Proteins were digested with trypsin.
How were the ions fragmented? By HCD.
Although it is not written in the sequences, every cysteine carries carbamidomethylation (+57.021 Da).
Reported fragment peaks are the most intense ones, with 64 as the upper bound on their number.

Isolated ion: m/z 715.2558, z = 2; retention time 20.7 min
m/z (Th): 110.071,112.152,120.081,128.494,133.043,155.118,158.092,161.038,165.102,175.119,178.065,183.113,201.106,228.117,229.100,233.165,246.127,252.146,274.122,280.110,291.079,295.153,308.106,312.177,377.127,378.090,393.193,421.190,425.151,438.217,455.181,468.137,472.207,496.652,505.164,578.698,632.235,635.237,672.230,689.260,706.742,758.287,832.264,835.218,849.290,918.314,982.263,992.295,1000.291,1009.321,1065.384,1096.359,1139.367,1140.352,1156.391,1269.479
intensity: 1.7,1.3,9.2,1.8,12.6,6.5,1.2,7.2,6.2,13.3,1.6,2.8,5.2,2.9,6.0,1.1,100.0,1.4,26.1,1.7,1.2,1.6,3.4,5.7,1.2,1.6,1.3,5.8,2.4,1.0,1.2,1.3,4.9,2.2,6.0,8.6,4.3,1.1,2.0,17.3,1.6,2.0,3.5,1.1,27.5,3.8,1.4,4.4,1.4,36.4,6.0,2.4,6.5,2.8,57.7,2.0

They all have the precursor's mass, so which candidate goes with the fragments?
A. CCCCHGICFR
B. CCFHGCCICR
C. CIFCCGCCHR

C
How many b and y ions match? 4 for A, 5 for B and 15 for C.

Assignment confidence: 0.99
Peak labels:
246.13	a2
1156.39	y8
1009.32	y7
849.29	y6
274.12	b2
689.26	y5
175.12	y1
133.04	a1
120.08	imm F
578.70	y8²⁺
1139.37	y8-NH3
505.16	y7²⁺
421.19	b3
312.18	y2
472.21	y3
992.30	y7-NH3
632.24	y4
832.26	y6-NH3
308.11	FC internal
425.15	y6²⁺
496.65	y7-NH3²⁺
1269.48	y9
672.23	y5-NH3
110.07	imm H
280.11	FC-CO internal
706.74	prec-NH3²⁺
295.15	y2-NH3
378.09	CCG internal
393.19	a3
468.14	FCC internal
455.18	y3-NH3
158.09	y1-NH3
635.24	y9²⁺